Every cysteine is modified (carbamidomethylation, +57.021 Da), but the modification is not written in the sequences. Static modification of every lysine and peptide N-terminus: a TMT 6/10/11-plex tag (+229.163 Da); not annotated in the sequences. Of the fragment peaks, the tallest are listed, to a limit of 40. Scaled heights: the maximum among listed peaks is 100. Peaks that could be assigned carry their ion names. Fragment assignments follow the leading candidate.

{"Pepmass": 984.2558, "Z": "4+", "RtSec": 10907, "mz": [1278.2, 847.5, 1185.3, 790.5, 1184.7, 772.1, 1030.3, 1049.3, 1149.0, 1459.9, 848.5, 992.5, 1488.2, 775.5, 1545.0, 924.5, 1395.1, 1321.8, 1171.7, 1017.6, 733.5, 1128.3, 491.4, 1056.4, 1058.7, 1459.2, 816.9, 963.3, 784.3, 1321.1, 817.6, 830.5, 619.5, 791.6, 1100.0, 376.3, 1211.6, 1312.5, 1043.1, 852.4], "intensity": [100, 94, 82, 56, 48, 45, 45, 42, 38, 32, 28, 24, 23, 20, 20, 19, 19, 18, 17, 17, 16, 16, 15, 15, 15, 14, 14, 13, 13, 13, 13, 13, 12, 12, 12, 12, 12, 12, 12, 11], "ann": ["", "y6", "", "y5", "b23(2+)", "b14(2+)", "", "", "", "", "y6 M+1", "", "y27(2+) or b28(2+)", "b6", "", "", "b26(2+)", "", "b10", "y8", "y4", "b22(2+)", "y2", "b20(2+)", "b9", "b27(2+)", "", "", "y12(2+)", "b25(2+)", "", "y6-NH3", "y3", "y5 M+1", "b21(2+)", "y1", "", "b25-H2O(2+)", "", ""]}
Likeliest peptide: QTGTSAPSVIGSNLSTSVGHSGIWSFEGIGGNQDK
Confidence: secure
Molecular formula: C164[13C]8H271N45[15N]2O58 | Calculated monoisotopic mass: 3932.9910 Da | Precursor error: +0.8 ppm | Share of listed intensity explained: 53% | Bonds covered: 17 of 34 | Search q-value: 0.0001 | Observed mass: 3932.994 Da | Residues whose order the peaks leave open: Q1-A6, P7-V9, G11-L14, S15-H20, W24-S25, G28-I29

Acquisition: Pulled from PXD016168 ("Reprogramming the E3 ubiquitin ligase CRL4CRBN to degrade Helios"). Species: Homo sapiens. Conditions of this sample: run type: fraction series; strain: Jurkat; material: cells; health: T-cell acute lymphoblastic leukemia cell line; time: 4 hours; tmt channels: vehicle (DMSO) x3, ALV1 1 µM, ALV2 1 µM; fraction: 11. Digestion enzyme: trypsin. Peptides were fragmented with CID and the spectra were recorded on Orbitrap Fusion Lumos. MS2 resolution: low (0.5 m/z tolerance).